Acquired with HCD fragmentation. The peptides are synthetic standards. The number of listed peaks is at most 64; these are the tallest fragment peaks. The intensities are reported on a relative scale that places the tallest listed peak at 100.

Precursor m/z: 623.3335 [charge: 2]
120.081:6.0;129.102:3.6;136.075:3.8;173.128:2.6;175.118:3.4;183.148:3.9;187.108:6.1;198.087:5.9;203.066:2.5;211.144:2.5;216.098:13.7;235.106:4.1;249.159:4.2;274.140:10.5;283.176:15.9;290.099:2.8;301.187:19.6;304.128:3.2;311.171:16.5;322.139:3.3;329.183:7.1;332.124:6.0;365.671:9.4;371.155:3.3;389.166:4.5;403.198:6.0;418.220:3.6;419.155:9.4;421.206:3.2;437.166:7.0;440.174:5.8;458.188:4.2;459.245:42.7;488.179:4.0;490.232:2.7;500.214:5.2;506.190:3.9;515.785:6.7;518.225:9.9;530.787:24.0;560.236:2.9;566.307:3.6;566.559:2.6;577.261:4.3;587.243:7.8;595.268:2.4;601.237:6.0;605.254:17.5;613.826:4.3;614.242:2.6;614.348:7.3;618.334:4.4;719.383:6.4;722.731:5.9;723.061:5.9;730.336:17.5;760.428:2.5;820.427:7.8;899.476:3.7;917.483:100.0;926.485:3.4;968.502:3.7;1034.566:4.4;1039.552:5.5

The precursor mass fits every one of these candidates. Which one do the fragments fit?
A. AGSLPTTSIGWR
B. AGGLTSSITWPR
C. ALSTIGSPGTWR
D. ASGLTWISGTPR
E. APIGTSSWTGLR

A, i.e. AGSLPTTSIGWR. Compare the matched b and y ions: 10 for A, 2 for B, 1 for C, 6 for D and 2 for E.

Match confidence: firm
Peak labels: y1 175.118, LP-CO internal 183.148, b3-H2O 198.087, LP internal 211.144, b3 216.098, a4 301.187, b4-H2O 311.171, b4 329.183, y3 418.220, y8^2+ 459.245, y9^2+ 515.785, y5 618.334, y6 719.383, y7 820.427, y8-H2O 899.476, y8 917.483